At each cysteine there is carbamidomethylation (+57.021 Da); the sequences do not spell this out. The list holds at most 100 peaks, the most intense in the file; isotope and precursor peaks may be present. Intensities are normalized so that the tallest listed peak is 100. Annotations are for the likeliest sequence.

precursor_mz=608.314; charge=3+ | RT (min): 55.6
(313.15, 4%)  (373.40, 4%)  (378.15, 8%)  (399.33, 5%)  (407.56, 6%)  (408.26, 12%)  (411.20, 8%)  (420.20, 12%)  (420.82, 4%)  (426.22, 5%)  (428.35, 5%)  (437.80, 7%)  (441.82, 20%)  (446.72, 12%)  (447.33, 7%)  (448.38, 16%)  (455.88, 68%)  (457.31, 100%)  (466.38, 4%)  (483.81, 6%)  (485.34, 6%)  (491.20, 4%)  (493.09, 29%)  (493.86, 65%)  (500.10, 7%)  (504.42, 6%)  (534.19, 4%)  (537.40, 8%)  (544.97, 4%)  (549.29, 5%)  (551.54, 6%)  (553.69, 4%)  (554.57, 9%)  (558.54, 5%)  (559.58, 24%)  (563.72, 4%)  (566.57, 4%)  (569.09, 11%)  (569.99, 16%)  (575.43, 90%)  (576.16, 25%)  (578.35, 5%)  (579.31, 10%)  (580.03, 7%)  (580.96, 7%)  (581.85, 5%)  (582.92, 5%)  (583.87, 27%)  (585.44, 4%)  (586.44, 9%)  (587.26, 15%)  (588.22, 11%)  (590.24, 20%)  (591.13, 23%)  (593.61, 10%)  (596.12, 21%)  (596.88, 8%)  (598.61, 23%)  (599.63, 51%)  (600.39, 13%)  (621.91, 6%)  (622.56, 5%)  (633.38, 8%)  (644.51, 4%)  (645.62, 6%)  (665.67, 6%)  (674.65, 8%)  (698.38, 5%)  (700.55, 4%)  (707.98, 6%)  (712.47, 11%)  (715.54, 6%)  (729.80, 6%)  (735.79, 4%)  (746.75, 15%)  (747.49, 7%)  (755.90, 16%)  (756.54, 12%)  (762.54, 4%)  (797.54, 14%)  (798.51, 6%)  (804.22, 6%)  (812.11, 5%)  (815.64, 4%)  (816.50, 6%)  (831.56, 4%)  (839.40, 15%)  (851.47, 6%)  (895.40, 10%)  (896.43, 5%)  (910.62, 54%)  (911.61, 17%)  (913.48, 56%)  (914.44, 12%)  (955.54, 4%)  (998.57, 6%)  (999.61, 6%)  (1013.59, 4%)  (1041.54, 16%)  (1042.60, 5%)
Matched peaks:
y4+	378.15
y8+	816.50
y9+ +P	913.48
y9++	457.31
y10++ +A	493.09
y12++ +TL	599.63
y16++	755.90
b9++	420.20
b10+ +A	910.62
b10++	455.88
b15-H3PO4++	674.65
b9+ or b18++	839.40
precursor-H3PO4+++	575.43
b10+ isotope	911.61
y9+ isotope	914.44
Sequence: AKIPGTGTLAPTAS[Phospho]VSGSK - 0.80 / AKIPGTGTLAPTASVS[Phospho]GSK - 0.15
Organism: Mus musculus

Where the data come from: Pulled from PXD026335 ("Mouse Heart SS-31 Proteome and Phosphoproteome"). Sample: Mus musculus. Sample conditions: material: heart; extract: phosphopeptide enrichment (Fe-IMAC); method: LTQ Orbitrap Velos, CID ion trap MS/MS. The proteins had been digested by trypsin. Fragmentation by CID. MS2 resolution: low (0.5 m/z tolerance).